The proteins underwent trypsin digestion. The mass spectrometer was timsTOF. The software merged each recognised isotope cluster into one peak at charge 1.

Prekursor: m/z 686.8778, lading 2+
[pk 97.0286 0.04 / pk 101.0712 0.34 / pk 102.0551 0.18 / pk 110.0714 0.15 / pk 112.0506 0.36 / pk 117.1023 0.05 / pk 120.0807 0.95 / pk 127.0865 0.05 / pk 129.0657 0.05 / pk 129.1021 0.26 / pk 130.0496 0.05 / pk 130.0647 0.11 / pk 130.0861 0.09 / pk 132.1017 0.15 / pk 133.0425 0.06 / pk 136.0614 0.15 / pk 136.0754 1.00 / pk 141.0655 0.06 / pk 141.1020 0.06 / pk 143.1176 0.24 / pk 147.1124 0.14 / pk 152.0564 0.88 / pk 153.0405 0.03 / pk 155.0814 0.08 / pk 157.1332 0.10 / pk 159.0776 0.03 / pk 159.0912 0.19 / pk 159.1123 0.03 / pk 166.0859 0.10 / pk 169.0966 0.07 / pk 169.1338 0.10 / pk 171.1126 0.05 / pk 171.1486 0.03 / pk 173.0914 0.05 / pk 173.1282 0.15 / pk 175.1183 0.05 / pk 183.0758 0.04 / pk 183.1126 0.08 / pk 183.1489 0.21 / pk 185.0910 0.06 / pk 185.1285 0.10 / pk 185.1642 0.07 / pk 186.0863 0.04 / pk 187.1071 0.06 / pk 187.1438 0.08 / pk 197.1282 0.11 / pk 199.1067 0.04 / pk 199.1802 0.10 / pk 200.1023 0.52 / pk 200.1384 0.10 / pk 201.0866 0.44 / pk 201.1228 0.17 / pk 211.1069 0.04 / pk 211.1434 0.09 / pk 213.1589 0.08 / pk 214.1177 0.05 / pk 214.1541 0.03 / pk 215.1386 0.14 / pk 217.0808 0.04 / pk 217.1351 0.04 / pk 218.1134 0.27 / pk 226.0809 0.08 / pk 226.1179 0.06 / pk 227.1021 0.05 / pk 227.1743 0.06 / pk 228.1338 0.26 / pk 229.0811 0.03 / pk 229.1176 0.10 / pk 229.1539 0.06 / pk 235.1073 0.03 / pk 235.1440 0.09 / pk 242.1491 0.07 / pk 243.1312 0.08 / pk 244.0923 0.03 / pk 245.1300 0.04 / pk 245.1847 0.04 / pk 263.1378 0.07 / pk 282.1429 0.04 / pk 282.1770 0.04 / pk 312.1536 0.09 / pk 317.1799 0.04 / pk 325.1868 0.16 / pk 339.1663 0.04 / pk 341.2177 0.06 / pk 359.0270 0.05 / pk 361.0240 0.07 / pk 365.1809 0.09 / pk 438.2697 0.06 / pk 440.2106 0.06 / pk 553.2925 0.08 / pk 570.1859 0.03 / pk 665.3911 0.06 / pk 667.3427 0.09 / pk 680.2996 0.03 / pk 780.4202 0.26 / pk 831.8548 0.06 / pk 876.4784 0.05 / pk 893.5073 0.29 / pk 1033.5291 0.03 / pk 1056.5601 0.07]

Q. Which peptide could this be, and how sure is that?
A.
- DPVQLNLLYVQA (confident)

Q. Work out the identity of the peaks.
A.
y2 +QA 218.11
y3 +V 317.18
b3 +DPV 312.15
b4 +Q 440.21
b5 +L 553.29
b6 +N 667.34
b7 +L 780.42
b8 +L 893.51
b9 +Y 1056.56
y2-H2O 200.10
y2-NH3 201.09
b8-NH3 876.48
a2 185.09
int(PVQ) 325.19
int(VQL) 341.22
int(PVQL) 438.27
int(PVQLNL) 665.39
immonium Q 101.07
immonium Y 136.08